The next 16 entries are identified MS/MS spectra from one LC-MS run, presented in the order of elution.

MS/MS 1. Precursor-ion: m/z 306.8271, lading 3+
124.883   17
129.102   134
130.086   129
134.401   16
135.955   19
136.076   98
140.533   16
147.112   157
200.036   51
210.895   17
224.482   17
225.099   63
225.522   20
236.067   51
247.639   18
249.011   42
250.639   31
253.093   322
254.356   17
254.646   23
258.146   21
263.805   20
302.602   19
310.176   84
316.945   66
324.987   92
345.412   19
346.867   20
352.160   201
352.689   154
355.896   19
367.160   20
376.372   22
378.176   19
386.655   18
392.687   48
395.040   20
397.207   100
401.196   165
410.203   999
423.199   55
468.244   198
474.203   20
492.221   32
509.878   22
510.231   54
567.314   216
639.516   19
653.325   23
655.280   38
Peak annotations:
  147.112 y1
  310.176 y2
  397.207 y3
  468.244 y4
  567.314 y5
  352.689 y6++
  410.203 y7++
  352.160 b3
  129.102 y1-H2O
  130.086 y1-NH3
  401.196 y7-H2O++
  225.099 internal DH-CO
  253.093 internal DH
  258.146 internal VAS
  423.199 internal DHVA
  136.076 Y immonium
First choice: VDHVASYK 99%
PTMs: none | Formula: C41H63N11O13 | Neutral mass: 917.459 Da

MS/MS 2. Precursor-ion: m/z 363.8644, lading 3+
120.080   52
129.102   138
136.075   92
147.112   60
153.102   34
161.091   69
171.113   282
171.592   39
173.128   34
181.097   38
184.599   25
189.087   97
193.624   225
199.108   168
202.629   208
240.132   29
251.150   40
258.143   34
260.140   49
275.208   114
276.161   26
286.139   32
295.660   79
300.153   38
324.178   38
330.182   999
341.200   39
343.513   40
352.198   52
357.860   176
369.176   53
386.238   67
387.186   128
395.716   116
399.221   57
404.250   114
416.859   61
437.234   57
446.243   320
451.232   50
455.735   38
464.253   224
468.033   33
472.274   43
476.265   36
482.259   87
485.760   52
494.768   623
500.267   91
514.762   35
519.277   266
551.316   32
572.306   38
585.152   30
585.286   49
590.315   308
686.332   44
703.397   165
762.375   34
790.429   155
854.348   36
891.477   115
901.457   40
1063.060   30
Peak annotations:
  147.112 y1
  275.208 y2
  404.250 y3
  202.629 y3++
  519.277 y4
  260.140 y4++
  590.315 y5
  295.660 y5++
  703.397 y6
  352.198 y6++
  790.429 y7
  395.716 y7++
  891.477 y8
  446.243 y8++
  494.768 y9++
  330.182 y9+++
  199.108 b2
  300.153 b3
  387.186 b4
  500.267 b5
  686.332 b7
  129.102 y1-H2O
  386.238 y3-H2O
  193.624 y3-H2O++
  572.306 y5-H2O
  437.234 y8-H2O++
  485.760 y9-H2O++
  181.097 b2-H2O
  369.176 b4-H2O
  482.259 b5-H2O
  171.113 a2
  472.274 a5
  357.860 precursor-H2O+++
  161.091 internal TS-CO
  189.087 internal TS
  240.132 internal EK-H2O
  258.143 internal EK
  286.139 internal PTS
  399.221 internal PTSL
  585.286 internal PTSLAD
First choice: TPTSLADEKK 99%
PTMs: none | Formula: C46H80N12O18 | Neutral mass: 1088.571 Da

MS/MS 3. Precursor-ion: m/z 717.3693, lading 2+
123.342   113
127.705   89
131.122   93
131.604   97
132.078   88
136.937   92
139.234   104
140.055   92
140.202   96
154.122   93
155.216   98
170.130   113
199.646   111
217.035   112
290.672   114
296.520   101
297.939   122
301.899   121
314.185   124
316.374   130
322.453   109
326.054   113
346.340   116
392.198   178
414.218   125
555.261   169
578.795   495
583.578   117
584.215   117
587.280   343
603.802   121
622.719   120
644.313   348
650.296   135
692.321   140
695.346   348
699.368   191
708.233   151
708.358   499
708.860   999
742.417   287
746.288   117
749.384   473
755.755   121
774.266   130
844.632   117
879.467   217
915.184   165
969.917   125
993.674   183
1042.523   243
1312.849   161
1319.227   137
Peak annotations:
  392.198 y3
  555.261 y4
  692.321 y5
  742.417 b7
  879.467 b8
  1042.523 b9
  578.795 b10++
  644.313 b11++
  708.358 precursor-H2O++
  708.860 precursor-NH3++
First choice: LRTGNTVHYNMK 90%
PTMs: none | Formula: C61H100N20O18S | Neutral mass: 1432.724 Da

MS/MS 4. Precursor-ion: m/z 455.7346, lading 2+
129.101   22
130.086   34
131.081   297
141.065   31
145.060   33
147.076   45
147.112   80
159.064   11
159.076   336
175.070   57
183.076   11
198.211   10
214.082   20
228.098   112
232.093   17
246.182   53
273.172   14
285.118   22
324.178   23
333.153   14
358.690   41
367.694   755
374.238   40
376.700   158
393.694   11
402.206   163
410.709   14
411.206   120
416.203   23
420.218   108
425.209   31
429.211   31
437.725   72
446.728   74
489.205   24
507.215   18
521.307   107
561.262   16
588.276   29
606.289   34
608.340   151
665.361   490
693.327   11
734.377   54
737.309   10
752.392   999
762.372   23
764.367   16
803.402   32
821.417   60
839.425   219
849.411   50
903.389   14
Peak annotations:
  147.112 y1
  246.182 y2
  374.238 y3
  521.307 y4
  608.340 y5
  665.361 y6
  752.392 y7
  376.700 y7++
  839.425 y8
  420.218 y8++
  159.076 b2
  129.101 y1-H2O
  130.086 y1-NH3
  324.178 y6-H2O++
  734.377 y7-H2O
  367.694 y7-H2O++
  821.417 y8-H2O
  411.206 y8-H2O++
  141.065 b2-H2O
  228.098 b3-H2O
  285.118 b4-H2O
  131.081 a2
  446.728 precursor-H2O++
  145.060 internal SG
  147.076 internal SS-CO
  175.070 internal SS
  214.082 internal SSG-H2O
  232.093 internal SSG
First choice: ASSGSFQVK 99%
PTMs: none | Formula: C39H63N11O14 | Neutral mass: 909.455 Da

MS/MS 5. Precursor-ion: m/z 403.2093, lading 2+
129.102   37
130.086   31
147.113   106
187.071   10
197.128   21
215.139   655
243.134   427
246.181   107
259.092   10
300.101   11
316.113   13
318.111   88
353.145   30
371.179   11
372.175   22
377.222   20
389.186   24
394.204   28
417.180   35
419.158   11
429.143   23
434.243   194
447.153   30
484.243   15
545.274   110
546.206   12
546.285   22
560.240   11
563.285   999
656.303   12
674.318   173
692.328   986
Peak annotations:
  147.113 y1
  246.181 y2
  377.222 y3
  434.243 y4
  563.285 y5
  692.328 y6
  243.134 b2
  372.175 b3
  560.240 b5
  129.102 y1-H2O
  130.086 y1-NH3
  545.274 y5-H2O
  674.318 y6-H2O
  215.139 a2
  394.204 precursor-H2O++
  187.071 internal EG
  259.092 internal EE
  300.101 internal EGM-H2O
  316.113 internal EEG
  318.111 internal EGM
  417.180 internal EGMV
  447.153 internal EEGM
First choice: LEEGMVK 99%
PTMs: none | Formula: C34H60N8O12S | Neutral mass: 804.404 Da

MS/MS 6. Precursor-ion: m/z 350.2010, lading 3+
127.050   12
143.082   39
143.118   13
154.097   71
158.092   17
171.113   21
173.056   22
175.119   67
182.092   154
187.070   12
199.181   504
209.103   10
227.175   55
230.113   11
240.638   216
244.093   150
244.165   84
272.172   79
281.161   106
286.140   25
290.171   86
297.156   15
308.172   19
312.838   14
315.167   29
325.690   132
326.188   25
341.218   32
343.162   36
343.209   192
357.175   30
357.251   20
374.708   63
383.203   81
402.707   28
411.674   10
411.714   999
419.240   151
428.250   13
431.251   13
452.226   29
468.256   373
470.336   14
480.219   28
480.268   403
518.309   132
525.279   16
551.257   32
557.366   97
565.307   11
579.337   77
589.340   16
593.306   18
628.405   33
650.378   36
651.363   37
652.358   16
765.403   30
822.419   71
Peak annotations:
  175.119 y1
  272.172 y2
  343.209 y3
  480.268 y4
  240.638 y4++
  579.337 y5
  290.171 y5++
  650.378 y6
  325.690 y6++
  765.403 y7
  383.203 y7++
  822.419 y8
  411.714 y8++
  468.256 y9++
  227.175 b2
  158.092 y1-NH3
  402.707 y8-H2O++
  199.181 a2
  143.118 internal IG-CO
  171.113 internal IG
  173.056 internal GD
  187.070 internal DA
  209.103 internal HA
  244.093 internal GDA
  286.140 internal IGD
  308.172 internal AVH
  343.162 internal GDAV
  357.175 internal IGDA
First choice: LIGDAVHAPR 99%
PTMs: none | Formula: C46H77N15O13 | Neutral mass: 1047.581 Da

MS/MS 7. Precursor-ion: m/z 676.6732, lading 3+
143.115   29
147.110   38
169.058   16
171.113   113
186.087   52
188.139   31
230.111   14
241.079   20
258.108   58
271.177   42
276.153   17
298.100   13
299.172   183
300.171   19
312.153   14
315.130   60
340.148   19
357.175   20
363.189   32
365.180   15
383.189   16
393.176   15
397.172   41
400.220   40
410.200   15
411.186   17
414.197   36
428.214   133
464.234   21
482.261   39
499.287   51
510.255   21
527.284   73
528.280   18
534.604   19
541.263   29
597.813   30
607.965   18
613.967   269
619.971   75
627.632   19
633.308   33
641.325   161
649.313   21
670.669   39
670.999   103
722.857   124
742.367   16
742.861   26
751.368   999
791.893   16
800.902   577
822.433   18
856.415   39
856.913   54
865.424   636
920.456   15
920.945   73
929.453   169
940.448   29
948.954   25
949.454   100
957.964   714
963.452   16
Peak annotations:
  147.110 y1
  276.153 y2
  363.189 y3
  464.234 y4
  649.313 y6
  541.263 y9++
  597.813 y10++
  641.325 y11++
  722.857 y12++
  751.368 y13++
  800.902 y14++
  865.424 y15++
  929.453 y16++
  619.971 y16+++
  957.964 y17++
  171.113 b2
  299.172 b3
  428.214 b4
  527.284 b5
  742.367 y13-H2O++
  742.861 y13-NH3++
  791.893 y14-H2O++
  856.415 y15-H2O++
  856.913 y15-NH3++
  920.456 y16-H2O++
  920.945 y16-NH3++
  948.954 y17-H2O++
  949.454 y17-NH3++
  410.200 b4-H2O
  411.186 b4-NH3
  510.255 b5-NH3
  271.177 a3
  400.220 a4
  499.287 a5
  670.669 precursor-H2O+++
  670.999 precursor-NH3+++
  186.087 internal GQ
  230.111 internal QE-CO
  258.108 internal QE
  315.130 internal GQE
  357.175 internal QEV
  414.197 internal GQEV
First choice: LGQEVGYSIRFENATSEK 99%
PTMs: none | Formula: C88H138N24O31 | Neutral mass: 2026.998 Da

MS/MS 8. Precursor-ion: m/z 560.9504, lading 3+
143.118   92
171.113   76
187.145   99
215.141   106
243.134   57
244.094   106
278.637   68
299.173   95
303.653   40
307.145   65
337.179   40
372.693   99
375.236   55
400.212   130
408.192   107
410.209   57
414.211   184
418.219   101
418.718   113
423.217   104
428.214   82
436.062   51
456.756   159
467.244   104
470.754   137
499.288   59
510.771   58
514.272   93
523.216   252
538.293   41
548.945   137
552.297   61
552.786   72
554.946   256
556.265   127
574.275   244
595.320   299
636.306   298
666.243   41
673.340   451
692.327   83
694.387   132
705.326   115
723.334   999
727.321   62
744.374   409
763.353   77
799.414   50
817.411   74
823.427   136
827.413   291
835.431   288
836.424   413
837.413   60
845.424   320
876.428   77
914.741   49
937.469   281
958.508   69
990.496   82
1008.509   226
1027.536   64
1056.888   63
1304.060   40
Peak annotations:
  307.145 y2
  408.192 y3
  523.216 y4
  636.306 y5
  723.334 y6
  836.424 y7
  418.718 y7++
  937.469 y8
  1008.509 y9
  400.212 b3
  574.275 b5
  673.340 b6
  337.179 b6++
  744.374 b7
  372.693 b7++
  845.424 b8
  423.217 b8++
  958.508 b9
  705.326 y6-H2O
  990.496 y9-H2O
  556.265 b5-H2O
  278.637 b5-H2O++
  827.413 b8-H2O
  414.211 b8-H2O++
  470.754 b9-H2O++
  1027.536 b10-H2O
  514.272 b10-H2O++
  554.946 precursor-H2O+++
  143.118 internal VA-CO
  171.113 internal VA
  187.145 internal TL-CO
  215.141 internal TL
First choice: RGWSSVATLSLDTC[Carbamidomethyl]K 99%
PTMs: carbamidomethylation on C14 | Formula: C71H117N21O24S | Neutral mass: 1679.829 Da

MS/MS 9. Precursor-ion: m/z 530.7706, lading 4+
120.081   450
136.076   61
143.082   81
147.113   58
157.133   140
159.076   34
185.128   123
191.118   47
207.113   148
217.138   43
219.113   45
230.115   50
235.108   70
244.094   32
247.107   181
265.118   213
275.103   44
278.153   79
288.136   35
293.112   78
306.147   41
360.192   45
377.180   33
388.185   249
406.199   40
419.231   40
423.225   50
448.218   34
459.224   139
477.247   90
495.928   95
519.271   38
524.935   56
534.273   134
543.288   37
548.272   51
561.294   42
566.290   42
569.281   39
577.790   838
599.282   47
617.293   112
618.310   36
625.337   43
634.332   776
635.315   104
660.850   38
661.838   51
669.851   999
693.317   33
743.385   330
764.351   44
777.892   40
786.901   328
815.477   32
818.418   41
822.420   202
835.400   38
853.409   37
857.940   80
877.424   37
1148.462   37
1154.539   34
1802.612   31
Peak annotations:
  147.113 y1
  278.153 y2
  477.247 y8++
  534.273 y9++
  577.790 y10++
  634.332 y11++
  423.225 y11+++
  669.851 y12++
  743.385 y13++
  495.928 y13+++
  786.901 y14++
  524.935 y14+++
  822.420 y15++
  857.940 y16++
  293.112 b2
  406.199 b3
  548.272 b5
  853.409 b8
  569.281 y10-NH3++
  660.850 y12-H2O++
  777.892 y14-H2O++
  275.103 b2-H2O
  388.185 b3-H2O
  459.224 b4-H2O
  617.293 b6-H2O
  764.351 b7-H2O
  835.400 b8-H2O
  265.118 a2
  143.082 internal AA
  157.133 internal LA-CO
  159.076 internal AS
  185.128 internal LA
  191.118 internal FA-CO
  207.113 internal SF-CO
  219.113 internal FA
  230.115 internal AAS
  235.108 internal SF
  288.136 internal ASF-H2O
  306.147 internal ASF
  377.180 internal AASF
  419.231 internal YLAA
  120.081 F immonium
  136.076 Y immonium
First choice: EYLAASFALSNGDRPHLMK 99%
PTMs: none | Formula: C94H146N26O28S | Neutral mass: 2119.053 Da

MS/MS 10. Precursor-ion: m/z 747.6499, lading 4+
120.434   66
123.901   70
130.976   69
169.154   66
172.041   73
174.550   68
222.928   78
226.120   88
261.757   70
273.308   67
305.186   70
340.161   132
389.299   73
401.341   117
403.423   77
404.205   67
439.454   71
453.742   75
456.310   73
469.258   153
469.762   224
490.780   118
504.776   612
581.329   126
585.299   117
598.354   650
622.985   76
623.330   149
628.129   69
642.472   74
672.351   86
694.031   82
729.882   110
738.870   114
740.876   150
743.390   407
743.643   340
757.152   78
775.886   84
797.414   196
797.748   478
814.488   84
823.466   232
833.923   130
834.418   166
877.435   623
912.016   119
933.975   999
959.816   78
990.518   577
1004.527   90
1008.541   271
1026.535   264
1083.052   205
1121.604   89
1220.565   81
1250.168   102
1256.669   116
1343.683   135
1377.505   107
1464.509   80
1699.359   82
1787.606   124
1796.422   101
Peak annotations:
  305.186 y3
  581.329 y5
  490.780 y9++
  1343.683 y12
  672.351 y12++
  740.876 y13++
  833.923 y14++
  877.435 y15++
  585.299 y15+++
  933.975 y16++
  622.985 y16+++
  990.518 y17++
  1083.052 y19++
  797.414 y21+++
  598.354 b5
  823.466 b7
  469.258 b8++
  1008.541 b9
  504.776 b9++
  1004.527 b17++
  743.390 precursor-NH3++++
  226.120 internal PQ
  340.161 internal PQN
  743.643 precursor-NH3++++ isotope
  797.748 y21+++ isotope
  834.418 y14++ isotope
First choice: KEINIPQNALISWHPEHANTLYITGK 90%
PTMs: none | Formula: C136H211N37O39 | Neutral mass: 2986.570 Da

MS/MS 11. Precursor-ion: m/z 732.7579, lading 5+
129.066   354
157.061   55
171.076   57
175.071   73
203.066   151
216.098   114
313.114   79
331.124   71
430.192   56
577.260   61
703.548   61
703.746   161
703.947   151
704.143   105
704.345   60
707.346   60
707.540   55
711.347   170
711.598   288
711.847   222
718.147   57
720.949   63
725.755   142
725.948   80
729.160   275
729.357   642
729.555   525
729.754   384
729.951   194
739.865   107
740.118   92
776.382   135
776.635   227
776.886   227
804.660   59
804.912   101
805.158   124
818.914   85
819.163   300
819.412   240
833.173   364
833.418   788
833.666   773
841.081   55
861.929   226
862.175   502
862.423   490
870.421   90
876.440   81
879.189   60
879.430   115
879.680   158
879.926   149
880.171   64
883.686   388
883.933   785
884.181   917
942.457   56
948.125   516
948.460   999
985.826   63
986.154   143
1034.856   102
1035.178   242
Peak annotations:
  876.440 y7
  841.081 y21+++
  948.125 y24+++
  985.826 y25+++
  129.066 b2
  216.098 b3
  331.124 b4
  313.114 b4-H2O
  729.160 precursor-H2O^5
  729.357 precursor-NH3^5
  729.555 precursor-NH3^5 isotope
  729.754 precursor-NH3^5 2nd isotope
  729.951 precursor-NH3^5 3rd isotope
  948.460 y24+++ isotope
  986.154 y25+++ isotope
First choice: GASDGGLFIPHSPNRFPGFDIETEELDDETLRK 90%
PTMs: none | Formula: C161H243N43O55 | Neutral mass: 3658.753 Da

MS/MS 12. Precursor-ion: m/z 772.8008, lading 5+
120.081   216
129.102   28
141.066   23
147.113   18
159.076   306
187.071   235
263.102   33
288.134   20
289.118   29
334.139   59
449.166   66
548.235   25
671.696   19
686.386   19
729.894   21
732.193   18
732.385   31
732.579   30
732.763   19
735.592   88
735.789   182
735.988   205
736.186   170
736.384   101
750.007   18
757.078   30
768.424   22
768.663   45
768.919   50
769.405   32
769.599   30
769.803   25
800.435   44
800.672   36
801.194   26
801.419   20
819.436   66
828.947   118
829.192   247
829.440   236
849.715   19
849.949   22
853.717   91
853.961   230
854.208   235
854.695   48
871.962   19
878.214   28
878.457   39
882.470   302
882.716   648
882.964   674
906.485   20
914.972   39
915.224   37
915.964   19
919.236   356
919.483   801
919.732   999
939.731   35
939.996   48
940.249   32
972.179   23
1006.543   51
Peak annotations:
  147.113 y1
  686.386 y11++
  1006.543 y17++
  800.435 y21+++
  819.436 y22+++
  972.179 y26+++
  735.592 y32^5
  187.071 b2
  334.139 b3
  449.166 b4
  548.235 b5
  129.102 y1-H2O
  159.076 a2
  769.405 precursor-NH3^5
  120.081 F immonium
  735.789 y32^5 isotope
  735.988 y32^5 2nd isotope
  736.186 y32^5 3rd isotope
  769.599 precursor-NH3^5 isotope
  769.803 precursor-NH3^5 2nd isotope
First choice: DAFDVNQRPTFLGMGAKPVDSELTELDIWKNPKK 90%
PTMs: none | Formula: C173H271N45O53S | Neutral mass: 3858.968 Da

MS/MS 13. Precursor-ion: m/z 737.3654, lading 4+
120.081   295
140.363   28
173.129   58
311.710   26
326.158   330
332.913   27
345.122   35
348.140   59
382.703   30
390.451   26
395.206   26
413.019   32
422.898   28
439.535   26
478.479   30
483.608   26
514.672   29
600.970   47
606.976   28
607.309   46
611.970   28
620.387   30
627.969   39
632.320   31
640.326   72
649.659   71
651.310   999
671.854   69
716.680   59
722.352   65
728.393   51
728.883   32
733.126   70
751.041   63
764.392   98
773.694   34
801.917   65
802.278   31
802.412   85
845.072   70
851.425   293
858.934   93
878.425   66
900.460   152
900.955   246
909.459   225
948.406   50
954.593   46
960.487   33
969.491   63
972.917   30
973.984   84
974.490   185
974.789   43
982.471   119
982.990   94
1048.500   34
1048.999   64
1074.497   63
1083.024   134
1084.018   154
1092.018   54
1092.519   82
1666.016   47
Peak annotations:
  651.310 y5
  326.158 y5++
  764.392 y6
  382.703 y6++
  851.425 y7
  982.471 y8
  395.206 b4
  671.854 b12++
  728.393 b13++
  801.917 b14++
  858.934 b16++
  909.459 b17++
  982.990 b18++
  1048.500 b19++
  1092.018 b20++
  900.460 b17-H2O++
  900.955 b17-NH3++
  973.984 b18-H2O++
  974.490 b18-NH3++
  1083.024 b20-H2O++
  173.129 a2
  120.081 F immonium
  802.412 b14++ isotope
  1048.999 b19++ isotope
  1092.519 b20++ isotope
First choice: SLGHTVDKVEYIIM[Oxidation]GGTFMSLPESYR 90%
PTMs: oxidation on M14 | Formula: C131H204N32O41S2 | Neutral mass: 2945.432 Da

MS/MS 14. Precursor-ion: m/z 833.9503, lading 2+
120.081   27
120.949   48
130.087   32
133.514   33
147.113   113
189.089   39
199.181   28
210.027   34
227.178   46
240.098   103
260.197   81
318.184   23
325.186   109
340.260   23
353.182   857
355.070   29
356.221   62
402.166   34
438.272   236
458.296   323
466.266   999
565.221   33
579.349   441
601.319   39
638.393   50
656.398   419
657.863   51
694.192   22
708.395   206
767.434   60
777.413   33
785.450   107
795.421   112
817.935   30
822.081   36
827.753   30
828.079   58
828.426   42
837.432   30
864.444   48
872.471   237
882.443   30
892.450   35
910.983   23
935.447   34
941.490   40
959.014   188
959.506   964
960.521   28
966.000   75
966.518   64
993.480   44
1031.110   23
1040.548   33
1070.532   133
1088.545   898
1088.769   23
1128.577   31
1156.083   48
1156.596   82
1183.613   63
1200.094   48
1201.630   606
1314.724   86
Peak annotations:
  147.113 y1
  260.197 y2
  458.296 y4
  656.398 y6
  872.471 y8
  959.506 y9
  1088.545 y10
  1201.630 y11
  601.319 y11++
  1314.724 y12
  657.863 y12++
  240.098 b2
  353.182 b3
  466.266 b4
  579.349 b5
  708.395 b6
  795.421 b7
  130.087 y1-NH3
  638.393 y6-H2O
  767.434 y7-H2O
  941.490 y9-H2O
  1070.532 y10-H2O
  1183.613 y11-H2O
  777.413 b7-H2O
  864.444 b8-H2O
  993.480 b9-H2O
  325.186 a3
  438.272 a4
  340.260 internal LLL
  356.221 internal LLE
First choice: [Gln->pyro-Glu]-QQLLLESSEPTPTIK 99%
PTMs: cyclisation to pyroglutamate on the N-terminus | Formula: C74H123N17O26 | Neutral mass: 1665.886 Da

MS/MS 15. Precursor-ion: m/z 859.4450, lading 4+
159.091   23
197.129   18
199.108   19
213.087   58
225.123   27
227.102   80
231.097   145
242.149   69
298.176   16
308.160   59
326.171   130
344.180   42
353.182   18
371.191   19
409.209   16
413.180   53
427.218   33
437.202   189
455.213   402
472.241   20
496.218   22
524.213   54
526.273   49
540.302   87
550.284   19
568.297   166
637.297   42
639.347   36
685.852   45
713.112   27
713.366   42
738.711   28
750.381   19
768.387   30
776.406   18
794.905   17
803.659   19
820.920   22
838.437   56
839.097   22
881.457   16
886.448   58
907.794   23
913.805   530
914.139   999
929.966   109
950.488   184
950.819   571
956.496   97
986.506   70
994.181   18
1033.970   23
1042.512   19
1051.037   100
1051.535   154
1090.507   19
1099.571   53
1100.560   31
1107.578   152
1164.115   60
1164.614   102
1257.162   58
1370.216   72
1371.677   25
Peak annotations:
  1099.571 y9
  550.284 y9++
  886.448 y14++
  929.966 y15++
  986.506 y16++
  1051.037 y17++
  1107.578 y18++
  738.711 y18+++
  1164.115 y19++
  776.406 y19+++
  1257.162 y20++
  838.437 y20+++
  881.457 y21+++
  1370.216 y22++
  913.805 y22+++
  956.496 y23+++
  994.181 y24+++
  225.123 b2
  326.171 b3
  455.213 b4
  568.297 b5
  1042.512 y17-NH3++
  308.160 b3-H2O
  437.202 b4-H2O
  1090.507 b9-H2O
  197.129 a2
  298.176 a3
  427.218 a4
  540.302 a5
  199.108 internal PE-CO
  213.087 internal TE-H2O
  227.102 internal PE
  231.097 internal TE
  242.149 internal IQ
  344.180 internal ITE
  353.182 internal EIQ-H2O
  371.191 internal EIQ
  413.180 internal PEW
  472.241 internal TEIQ
  639.347 internal PEWLL
  768.387 internal PEWLLE
  159.091 W immonium
  914.139 y22+++ isotope
  1051.535 y17++ isotope
  1164.614 y19++ isotope
First choice: [Gln->pyro-Glu]-QITEIQPEWLLEISPHYFKPENIEELQK 99%
PTMs: cyclisation to pyroglutamate on the N-terminus | Formula: C160H240N36O48 | Neutral mass: 3433.751 Da

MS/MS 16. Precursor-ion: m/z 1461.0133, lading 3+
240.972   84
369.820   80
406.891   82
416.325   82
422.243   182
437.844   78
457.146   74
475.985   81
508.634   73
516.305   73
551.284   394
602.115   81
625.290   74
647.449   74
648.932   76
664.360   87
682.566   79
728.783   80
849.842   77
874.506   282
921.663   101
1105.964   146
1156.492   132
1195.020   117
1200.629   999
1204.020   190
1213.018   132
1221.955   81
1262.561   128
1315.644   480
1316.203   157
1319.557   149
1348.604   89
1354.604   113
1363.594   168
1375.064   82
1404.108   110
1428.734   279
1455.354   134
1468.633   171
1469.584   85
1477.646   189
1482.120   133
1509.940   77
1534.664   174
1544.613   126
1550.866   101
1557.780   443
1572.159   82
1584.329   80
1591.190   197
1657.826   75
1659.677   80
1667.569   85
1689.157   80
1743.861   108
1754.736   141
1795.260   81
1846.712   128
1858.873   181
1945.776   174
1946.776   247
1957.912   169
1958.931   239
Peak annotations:
  422.243 y3
  551.284 y4
  664.360 y5
  874.506 y7
  1200.629 y10
  1315.644 y11
  1428.734 y12
  1557.780 y13
  1743.861 y15
  1858.873 y16
  1591.190 b29++
  849.842 b16-NH3++
  1204.020 b22-NH3++
  1354.604 b25-NH3++
  1404.108 b26-NH3++
  1468.633 b27-NH3++
  1455.354 precursor-NH3+++
First choice: SNGNFYDTNKTDSVDGMVYTTIVDSVELDPNDPLIEQFK 90%
PTMs: none | Formula: C191H290N46O70S | Neutral mass: 4380.018 Da

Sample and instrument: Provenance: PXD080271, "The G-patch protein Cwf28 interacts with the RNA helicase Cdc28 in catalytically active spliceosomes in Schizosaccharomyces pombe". The sample was prepared from Schizosaccharomyces pombe. Recorded for this sample: strain: h- cwf28-TAP::KanMX4; genotype: Cwf28 C-terminally TAP-tagged; material: tandem affinity purification eluate from cells; treatment: bait: Cwf28-TAP; medium: YE + 5S, 32 °C; extract: tandem affinity purification, tryptic digest. The protease here was trypsin. Note that the data were acquired on LTQ Orbitrap Elite with HCD fragmentation.